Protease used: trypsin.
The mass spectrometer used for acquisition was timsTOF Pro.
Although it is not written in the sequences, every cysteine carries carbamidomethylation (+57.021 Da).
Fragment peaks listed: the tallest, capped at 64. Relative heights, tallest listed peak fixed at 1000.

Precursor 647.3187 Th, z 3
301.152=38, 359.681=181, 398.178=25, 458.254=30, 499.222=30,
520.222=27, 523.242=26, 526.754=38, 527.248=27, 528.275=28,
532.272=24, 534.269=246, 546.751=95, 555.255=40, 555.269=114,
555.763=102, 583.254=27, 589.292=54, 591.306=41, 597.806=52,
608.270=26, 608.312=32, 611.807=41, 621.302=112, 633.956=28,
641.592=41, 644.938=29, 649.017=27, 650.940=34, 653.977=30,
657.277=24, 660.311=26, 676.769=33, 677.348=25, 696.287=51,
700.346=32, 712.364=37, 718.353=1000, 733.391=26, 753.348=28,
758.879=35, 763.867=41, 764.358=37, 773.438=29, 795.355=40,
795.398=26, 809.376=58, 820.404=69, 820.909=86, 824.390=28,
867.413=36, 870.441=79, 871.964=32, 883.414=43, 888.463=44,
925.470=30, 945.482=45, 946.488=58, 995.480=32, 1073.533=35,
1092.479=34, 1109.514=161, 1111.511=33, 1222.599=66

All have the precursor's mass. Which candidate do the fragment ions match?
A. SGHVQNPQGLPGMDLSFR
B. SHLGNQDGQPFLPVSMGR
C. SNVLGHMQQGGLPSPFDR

It's C: SNVLGHMQQGGLPSPFDR. Compare the matched b and y ions: 1 for A, 1 for B and 19 for C.

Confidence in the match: very high, 99%
Peak assignments: 534.269 (y4); 621.302 (y5); 718.353 (y6); 359.681 (y6^2+); 888.463 (y8); 945.482 (y9); 1073.533 (y10); 763.867 (y14^2+); 820.404 (y15^2+); 301.152 (b3); 608.312 (b6); 867.413 (b8); 995.480 (b9); 526.754 (b10^2+); 1109.514 (b11); 555.255 (b11^2+); 1222.599 (b12); 611.807 (b12^2+); 883.414 (b17^2+); 700.346 (y6-H2O); 870.441 (y8-H2O); 528.275 (y10-H2O^2+); 1092.479 (b11-NH3); 546.751 (b11-NH3^2+); 820.909 (y15^2+ iso1)